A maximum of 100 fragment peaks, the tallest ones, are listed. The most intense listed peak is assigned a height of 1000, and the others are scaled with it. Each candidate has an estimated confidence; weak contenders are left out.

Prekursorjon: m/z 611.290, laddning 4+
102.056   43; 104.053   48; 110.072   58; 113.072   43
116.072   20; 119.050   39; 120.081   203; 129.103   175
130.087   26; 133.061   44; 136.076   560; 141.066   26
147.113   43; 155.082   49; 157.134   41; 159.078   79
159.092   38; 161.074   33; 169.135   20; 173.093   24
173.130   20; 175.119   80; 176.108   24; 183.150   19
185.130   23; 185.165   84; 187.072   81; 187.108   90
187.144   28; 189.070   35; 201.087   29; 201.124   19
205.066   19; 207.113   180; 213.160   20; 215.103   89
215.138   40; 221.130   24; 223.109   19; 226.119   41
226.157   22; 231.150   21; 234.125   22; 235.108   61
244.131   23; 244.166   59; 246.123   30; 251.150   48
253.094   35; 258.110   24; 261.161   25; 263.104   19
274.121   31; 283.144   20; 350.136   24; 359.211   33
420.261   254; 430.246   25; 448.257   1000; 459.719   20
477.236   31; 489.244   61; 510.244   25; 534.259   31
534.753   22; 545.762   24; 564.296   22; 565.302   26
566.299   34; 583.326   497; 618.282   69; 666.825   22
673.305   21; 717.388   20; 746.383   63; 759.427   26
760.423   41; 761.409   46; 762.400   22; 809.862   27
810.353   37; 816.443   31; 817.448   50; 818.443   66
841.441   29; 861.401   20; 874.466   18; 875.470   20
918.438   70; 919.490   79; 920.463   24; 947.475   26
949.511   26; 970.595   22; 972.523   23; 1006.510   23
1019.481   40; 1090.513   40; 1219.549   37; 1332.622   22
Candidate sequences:
1. YADAEGFDKLLEATGDKEANER, probability 99%
Modifications: none
Chemical formula: C104H160N28O40
Monoisotopic mass: 2441.1347 Da
Matched intensity: 27%
Protein: Uncharacterized protein (NCU02888, Q7SHL6)
Location: 215-236
Species: Neurospora crassa
Order taken from the database: Y1-A2, A4-L10, A19-E21
Peaks accounted for: 102.056 (imm E), 120.081 (imm F), 136.076 (imm Y), 175.119 (y_1), 207.113 (a_2), 235.108 (b_2), 258.110 (internal ADA), 350.136 (b_3), 459.719 (y_8++), 489.244 (y_4), 510.244 (y_9++), 545.762 (y_10++), 618.282 (y_5), 666.825 (y_12++), 746.383 (y_6), 861.401 (y_7), 918.438 (y_8), 1019.481 (y_9), 1090.513 (y_10), 1219.549 (y_11)

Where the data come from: Material from Neurospora crassa was analysed. Recorded for this sample: strain: FGSC 2489; genotype: wild type; medium: Vogel's salts, pre-grown on 2% sucrose; treatment: cellobiose; dose: 0.5%; time: 2 minute. Protease: trypsin. MS/MS acquired on Q Exactive.